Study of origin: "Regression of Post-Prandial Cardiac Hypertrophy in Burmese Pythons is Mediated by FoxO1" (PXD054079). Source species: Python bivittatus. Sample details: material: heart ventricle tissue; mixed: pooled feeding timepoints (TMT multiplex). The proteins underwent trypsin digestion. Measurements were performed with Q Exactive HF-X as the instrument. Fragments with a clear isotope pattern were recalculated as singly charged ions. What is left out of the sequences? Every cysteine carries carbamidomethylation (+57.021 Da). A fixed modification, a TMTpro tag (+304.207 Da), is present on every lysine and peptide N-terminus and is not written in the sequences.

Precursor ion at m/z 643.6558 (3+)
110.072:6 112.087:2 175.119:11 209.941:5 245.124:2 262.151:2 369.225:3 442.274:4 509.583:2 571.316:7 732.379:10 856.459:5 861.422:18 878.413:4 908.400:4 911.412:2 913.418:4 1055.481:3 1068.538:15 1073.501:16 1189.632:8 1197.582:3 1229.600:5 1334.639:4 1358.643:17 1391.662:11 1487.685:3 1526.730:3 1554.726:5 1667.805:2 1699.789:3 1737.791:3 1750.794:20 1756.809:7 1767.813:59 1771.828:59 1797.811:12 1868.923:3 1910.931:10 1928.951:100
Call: HEERPDEHGYISR - 99%
Modifications: only the fixed ones
Monoisotopic mass: 1927.9461 Da
Mass error: -0.3 ppm
Share of listed intensity explained: 55%
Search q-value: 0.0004
From protein: Heat shock protein beta-6 (HSPB6, A0A9F2QYC3)
Location: 102-114
Neutral mass: 1927.946 Da
Residues the ladder does not order: P5-D6
Annotation:
110.072: imm H
112.087: imm R-NH3
175.119: y1+
245.124: y2-NH3+
262.151: y2+
442.274: b1+
571.316: b2+
732.379: y6+
856.459: b4+
861.422: y7+
1055.481: y9-H2O+
1068.538: b6+
1073.501: y9+
1197.582: b7+
1229.600: y10+
1334.639: b8+
1358.643: y11+
1391.662: b9+
1487.685: y12+
1526.730: a10+
1554.726: b10+
1667.805: b11+
1928.951: prec+